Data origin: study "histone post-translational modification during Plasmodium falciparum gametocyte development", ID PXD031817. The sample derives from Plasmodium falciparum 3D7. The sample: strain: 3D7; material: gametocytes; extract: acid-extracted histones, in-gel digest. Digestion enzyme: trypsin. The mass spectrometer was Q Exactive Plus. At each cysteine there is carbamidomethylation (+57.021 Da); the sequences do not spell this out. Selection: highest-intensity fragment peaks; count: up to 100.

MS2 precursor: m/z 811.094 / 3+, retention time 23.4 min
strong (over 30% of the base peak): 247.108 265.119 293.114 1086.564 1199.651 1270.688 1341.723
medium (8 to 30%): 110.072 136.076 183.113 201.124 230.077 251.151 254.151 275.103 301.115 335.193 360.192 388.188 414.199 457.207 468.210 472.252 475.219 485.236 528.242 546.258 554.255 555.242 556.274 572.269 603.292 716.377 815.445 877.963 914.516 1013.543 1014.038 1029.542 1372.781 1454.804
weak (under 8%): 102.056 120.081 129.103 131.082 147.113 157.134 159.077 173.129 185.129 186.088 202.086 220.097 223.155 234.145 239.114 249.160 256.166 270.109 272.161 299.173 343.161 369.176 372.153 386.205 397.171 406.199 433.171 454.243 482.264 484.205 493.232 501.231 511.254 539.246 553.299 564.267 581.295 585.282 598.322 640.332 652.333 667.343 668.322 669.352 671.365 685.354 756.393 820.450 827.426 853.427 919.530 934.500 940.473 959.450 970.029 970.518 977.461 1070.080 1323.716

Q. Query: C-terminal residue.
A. The residue is lysine (K).

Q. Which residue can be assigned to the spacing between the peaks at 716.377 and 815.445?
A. They sit 99.068 apart, and that matches valine (V) (residue mass 99.068).

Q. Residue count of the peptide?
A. A total of 23 residues.

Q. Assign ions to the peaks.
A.
y1+	147.113
y2+	234.145
y3+	335.193
y4+	472.252
y5+	603.292
y6+	716.377
y7+	815.445
y8+	914.516
y9+	1029.542
y10+	1086.564
y11+	1199.651
y12+	1270.688
y13+	1341.723
y13++	671.365
y14+	1454.804
y16++	820.450
y17++	877.963
y18++	934.500
y19++	970.029
y20++	1013.543
y21++	1070.080
b2+	293.114
b3+	406.199
b4+	493.232
b5+	564.267
b9+	977.461
y1-H2O+	129.103
y4-H2O+	454.243
y5-H2O+	585.282
y13-H2O+	1323.716
b2-H2O+	275.103
b3-H2O+	388.188
b4-H2O+	475.219
b5-H2O+	546.258
b9-H2O+	959.450
a1+	102.056
a2+	265.119
internal SA-CO	131.082
internal AI-CO	157.134
internal SA	159.077
internal IS-CO	173.129
internal IS-H2O	183.113
internal AI	185.129
internal NA	186.088
internal IS	201.124
internal DN	230.077
internal HT	239.114
internal ISA-H2O	254.151
internal AIA	256.166
internal ISA	272.161
internal NAI	299.173
internal DNA	301.115
internal IDN	343.161
internal AIDN	414.199
imm H	110.072
imm Y	136.076
y20++ iso1	1014.038

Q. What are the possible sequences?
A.
1. EYISAIDNAIAALGDVVLMHTSK: 0.99

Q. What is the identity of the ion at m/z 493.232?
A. Peak at m/z 493.232, assigned b4+: the first 4 residues (EYIS), charge 1+.

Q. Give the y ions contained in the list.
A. y1, y2, y3, y4, y5, y6, y7, y8, y9, y10, y11, y12, y13, y14, y16, y17, y18, y19, y20 and y21.

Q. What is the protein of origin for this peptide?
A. Karyopherin beta (PF3D7_0524000, Q8I3M5), residues 990 to 1012.